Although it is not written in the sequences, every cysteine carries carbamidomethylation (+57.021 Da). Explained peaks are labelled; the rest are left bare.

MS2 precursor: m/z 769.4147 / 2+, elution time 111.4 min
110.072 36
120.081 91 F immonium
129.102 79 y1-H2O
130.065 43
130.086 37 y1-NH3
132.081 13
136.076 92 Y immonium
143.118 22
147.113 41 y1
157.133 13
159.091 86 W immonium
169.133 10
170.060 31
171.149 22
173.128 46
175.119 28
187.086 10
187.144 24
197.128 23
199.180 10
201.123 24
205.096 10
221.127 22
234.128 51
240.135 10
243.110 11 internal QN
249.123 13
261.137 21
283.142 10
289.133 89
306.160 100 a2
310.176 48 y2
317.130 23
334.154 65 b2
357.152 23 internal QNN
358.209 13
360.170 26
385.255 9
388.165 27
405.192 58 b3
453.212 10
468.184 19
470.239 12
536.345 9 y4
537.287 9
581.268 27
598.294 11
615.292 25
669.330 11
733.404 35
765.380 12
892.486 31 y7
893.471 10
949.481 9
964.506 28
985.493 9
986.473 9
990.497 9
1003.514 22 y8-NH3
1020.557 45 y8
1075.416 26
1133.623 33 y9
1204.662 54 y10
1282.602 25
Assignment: WFAIQNNQLIYK
Certainty: secure, 99%
Mods: none
Monoisotopic mass: 1536.8089 Da
From protein: ACAP (MEDL_66630, A0A8S3VC25)
Position in protein: 411-422
Species: Mytilus edulis
Order not shown by the fragments: W1-F2, N6-Q8

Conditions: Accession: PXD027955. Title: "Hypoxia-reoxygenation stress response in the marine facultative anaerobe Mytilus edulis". Sample: Mytilus edulis. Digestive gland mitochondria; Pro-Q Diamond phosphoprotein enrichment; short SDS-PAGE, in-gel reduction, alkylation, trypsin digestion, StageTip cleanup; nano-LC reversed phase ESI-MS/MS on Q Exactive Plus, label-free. Recorded for this sample: material: digestive gland mitochondria; extract: phosphoprotein enrichment; treatment: hypoxia-reoxygenation (10 min anoxia, 15 min reoxygenation). Cleavage enzyme: trypsin.